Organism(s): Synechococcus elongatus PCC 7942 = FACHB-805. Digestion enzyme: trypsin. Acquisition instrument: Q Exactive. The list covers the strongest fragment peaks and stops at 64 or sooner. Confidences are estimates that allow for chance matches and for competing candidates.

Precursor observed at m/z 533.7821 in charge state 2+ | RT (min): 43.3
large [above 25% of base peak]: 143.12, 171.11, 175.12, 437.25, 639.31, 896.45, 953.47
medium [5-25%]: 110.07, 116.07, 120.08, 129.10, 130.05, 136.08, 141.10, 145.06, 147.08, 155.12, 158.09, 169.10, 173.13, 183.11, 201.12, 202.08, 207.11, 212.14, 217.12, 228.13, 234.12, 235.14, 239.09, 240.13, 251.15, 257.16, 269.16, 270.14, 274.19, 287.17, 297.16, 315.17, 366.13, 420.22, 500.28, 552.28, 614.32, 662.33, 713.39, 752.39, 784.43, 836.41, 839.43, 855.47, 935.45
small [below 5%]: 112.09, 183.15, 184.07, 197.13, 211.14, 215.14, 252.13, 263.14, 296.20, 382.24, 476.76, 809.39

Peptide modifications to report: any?
No, there is none to report.

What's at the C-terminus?
Arginine, written R.

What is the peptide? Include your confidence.
LGGSISDYVR (secure)

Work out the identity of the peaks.
175.12	y1
274.19	y2
437.25	y3
552.28	y4
639.31	y5
752.39	y6
839.43	y7
896.45	y8
953.47	y9
171.11	b2
228.13	b3
315.17	b4
158.09	y1-NH3
257.16	y2-NH3
935.45	y9-H2O
297.16	b4-H2O
143.12	a2
287.17	a4
145.06	int. GS
173.13	int. SI-CO
183.11	int. SI-H2O
184.07	int. GGS-H2O
201.12	int. SI
202.08	int. GGS
235.14	int. YV-CO
263.14	int. YV
366.13	int. SDY
112.09	immonium R-NH3
136.08	immonium Y

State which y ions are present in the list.
y1, y2, y3, y4, y5, y6, y7, y8 and y9.

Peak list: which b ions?
b2, b3 and b4.

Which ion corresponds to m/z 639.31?
Identity of m/z 639.31: y5 - the last 5 residues (SDYVR), charge 1+.